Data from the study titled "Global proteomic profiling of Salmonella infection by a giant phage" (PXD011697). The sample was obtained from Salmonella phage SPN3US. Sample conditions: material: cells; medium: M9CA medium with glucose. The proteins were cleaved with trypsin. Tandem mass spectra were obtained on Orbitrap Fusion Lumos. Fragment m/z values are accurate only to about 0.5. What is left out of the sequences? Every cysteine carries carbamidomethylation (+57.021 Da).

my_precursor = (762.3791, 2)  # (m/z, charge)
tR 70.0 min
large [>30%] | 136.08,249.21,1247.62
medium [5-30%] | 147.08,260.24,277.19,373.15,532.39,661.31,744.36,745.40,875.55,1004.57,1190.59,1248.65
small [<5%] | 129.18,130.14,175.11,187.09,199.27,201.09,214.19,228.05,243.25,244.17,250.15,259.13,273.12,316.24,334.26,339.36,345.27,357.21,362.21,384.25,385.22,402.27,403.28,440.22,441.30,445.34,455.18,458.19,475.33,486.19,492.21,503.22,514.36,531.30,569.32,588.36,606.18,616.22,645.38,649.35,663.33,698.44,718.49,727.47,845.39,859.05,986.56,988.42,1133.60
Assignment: YLGGEELTEEE[Methyl]IK
Match confidence: 90%
Alternatives: none found
Formula: C67H106N14O26 | Monoisotopic mass: 1522.7403 Da | Explained intensity: 59% | Bond coverage: 10 of 12 | Measured neutral mass: 1522.744 Da | Residues the ladder does not order: Y1-L2, L7-T8
Labelled peaks: a2 (249.21), y11 (1247.62), b2 (277.19), y7 (875.55), y5 (661.31), y8 (1004.57), y4 (532.39), y1 (147.08), y10 (1190.59), y2 (260.24), y11+i (1248.65), b4-H2O (373.15), b3 (334.26), b2-H2O (259.13), b8-H2O (845.39), y3 (403.28), y1-H2O (129.18), b3-H2O (316.24), a5 (492.21), y4-H2O (514.36), y9 (1133.60), y8-H2O (986.56), y2-NH3 (243.25), b6 (649.35)